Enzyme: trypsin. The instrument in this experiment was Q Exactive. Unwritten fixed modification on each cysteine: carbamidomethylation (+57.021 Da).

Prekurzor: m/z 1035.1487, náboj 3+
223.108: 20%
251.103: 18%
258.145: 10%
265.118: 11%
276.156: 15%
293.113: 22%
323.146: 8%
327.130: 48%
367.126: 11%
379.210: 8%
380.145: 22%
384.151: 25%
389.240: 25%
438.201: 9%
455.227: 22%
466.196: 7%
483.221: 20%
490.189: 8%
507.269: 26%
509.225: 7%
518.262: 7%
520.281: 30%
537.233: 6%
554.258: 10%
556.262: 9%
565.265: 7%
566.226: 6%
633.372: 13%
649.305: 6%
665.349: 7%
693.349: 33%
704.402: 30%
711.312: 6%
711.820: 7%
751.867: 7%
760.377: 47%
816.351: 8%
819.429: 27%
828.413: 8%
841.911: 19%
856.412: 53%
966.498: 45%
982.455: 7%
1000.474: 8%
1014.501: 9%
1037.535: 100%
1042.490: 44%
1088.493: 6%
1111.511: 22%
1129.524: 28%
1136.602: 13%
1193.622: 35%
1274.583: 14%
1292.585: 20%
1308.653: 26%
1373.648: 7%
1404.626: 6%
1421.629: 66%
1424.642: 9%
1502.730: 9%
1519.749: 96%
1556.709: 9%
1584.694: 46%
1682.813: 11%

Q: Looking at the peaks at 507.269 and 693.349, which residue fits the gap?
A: The step is 186.080; tryptophan (W) has residue mass 186.079 and matches it.

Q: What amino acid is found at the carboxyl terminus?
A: Residue: lysine (K).

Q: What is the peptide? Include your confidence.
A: AIGHQWYWSYEYPNDGVAFDALMLEK (confident)

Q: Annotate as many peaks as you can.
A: {"y2 +EK": 276.16, "y3 +L": 389.24, "y4 +M": 520.28, "y6 +AL": 704.40, "y7 +D": 819.43, "y8 +F": 966.50, "y9 +A": 1037.54, "y10 +V": 1136.60, "y11 +G": 1193.62, "y12 +D": 1308.65, "y14 +PN": 1519.75, "y14 2+": 760.38, "y15 +Y": 1682.81, "y15 2+": 841.91, "b4": 379.21, "b5 +Q": 507.27, "b6 +W": 693.35, "b7 +Y": 856.41, "b8 +W": 1042.49, "b9 +S": 1129.52, "b9 2+": 565.27, "b10 +Y": 1292.59, "b11 +E": 1421.63, "b11 2+": 711.31, "b12 +Y": 1584.69, "y2-H2O": 258.15, "y14-NH3": 1502.73, "y14-NH3 2+": 751.87, "b9-H2O": 1111.51, "b9-H2O 2+": 556.26, "b10-H2O": 1274.58, "a6": 665.35, "a7": 828.41, "a8": 1014.50, "internal-SY-CO": 223.11, "internal-SY": 251.10, "internal-YE-CO": 265.12, "internal-YE": 293.11, "internal-GHQ": 323.15, "internal-PND": 327.13, "internal-SYE": 380.15, "internal-PNDG": 384.15, "internal-PNDGV": 483.22, "internal-GHQW": 509.23, "internal-PNDGVA": 554.26, "internal-WSYE": 566.23, "b11 2+ isotope": 711.82}

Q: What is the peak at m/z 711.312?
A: m/z 711.312 represents b11 2+, namely the first 11 residues (AIGHQWYWSYE), charge 2+.

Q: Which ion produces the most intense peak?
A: What appears at m/z 1037.535 is y9, namely the last 9 residues (AFDALMLEK), charge 1+.

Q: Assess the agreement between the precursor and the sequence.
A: That is an error of +0.7 ppm, since the calculated m/z is 1035.1480.

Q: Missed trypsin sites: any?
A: There are none.